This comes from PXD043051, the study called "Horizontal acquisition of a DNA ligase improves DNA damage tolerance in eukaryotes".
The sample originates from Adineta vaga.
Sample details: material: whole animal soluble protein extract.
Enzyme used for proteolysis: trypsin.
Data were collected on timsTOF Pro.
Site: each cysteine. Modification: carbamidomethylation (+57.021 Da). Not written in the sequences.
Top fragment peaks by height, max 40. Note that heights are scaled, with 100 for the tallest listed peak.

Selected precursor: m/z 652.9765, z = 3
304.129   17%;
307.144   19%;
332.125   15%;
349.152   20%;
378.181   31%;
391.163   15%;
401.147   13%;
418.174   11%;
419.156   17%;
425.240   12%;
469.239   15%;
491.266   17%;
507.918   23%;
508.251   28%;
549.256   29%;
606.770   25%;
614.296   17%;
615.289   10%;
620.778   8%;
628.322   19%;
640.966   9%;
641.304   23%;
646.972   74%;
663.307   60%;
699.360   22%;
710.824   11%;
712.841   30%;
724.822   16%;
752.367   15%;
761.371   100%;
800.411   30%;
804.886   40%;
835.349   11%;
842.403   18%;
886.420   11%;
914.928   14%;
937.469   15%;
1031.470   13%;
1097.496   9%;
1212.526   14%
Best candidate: no confident match
Measured neutral mass: 1955.908 Da